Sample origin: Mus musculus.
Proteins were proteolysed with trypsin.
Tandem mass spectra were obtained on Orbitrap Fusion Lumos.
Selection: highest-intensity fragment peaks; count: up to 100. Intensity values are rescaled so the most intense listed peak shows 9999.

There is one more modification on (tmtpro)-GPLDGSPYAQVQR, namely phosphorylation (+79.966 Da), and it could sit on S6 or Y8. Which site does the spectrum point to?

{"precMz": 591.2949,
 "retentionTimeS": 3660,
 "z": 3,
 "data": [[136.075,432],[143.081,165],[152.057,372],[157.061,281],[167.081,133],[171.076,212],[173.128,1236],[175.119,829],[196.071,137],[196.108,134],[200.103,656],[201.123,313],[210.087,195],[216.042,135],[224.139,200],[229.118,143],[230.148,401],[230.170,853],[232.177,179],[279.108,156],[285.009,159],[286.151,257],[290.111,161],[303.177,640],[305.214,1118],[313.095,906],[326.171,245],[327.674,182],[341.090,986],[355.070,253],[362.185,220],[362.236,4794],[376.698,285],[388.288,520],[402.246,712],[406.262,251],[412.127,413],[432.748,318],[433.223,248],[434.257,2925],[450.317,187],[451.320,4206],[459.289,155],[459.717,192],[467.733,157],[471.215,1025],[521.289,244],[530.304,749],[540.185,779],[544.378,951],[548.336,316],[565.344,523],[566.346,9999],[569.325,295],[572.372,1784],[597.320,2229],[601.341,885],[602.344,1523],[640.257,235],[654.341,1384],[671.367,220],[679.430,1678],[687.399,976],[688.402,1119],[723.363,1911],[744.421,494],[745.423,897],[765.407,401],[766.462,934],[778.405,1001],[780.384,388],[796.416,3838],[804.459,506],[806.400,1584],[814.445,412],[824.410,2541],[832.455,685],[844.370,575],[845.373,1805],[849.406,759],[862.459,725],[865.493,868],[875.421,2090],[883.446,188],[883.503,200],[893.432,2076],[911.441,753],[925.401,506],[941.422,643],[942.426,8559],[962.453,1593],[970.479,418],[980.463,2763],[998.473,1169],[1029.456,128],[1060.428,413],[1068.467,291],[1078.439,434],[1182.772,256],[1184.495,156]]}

Y8, not S6, is consistent with y(7)++ at 471.215, y(6)+ at 844.370 and y(7)+ at 941.422. The location is Y8: (tmtpro)-GPLDGSPY(ph)AQVQR.

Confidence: very high
Peak annotations:
m/z 136.08: Imm-Y
m/z 175.12: y(1)+
m/z 216.04: Imm-Y(ph)
m/z 286.15: y(2)-NH3+
m/z 303.18: y(2)+
m/z 305.21: intact tag
m/z 362.24: b(1)+
m/z 402.25: y(3)+
m/z 459.29: b(2)+
m/z 471.22: y(7)++
m/z 530.30: y(4)+
m/z 544.38: a(3)+
m/z 572.37: b(3)+
m/z 601.34: y(5)+
m/z 687.40: b(4)+
m/z 744.42: b(5)+
m/z 844.37: y(6)+
m/z 941.42: y(7)+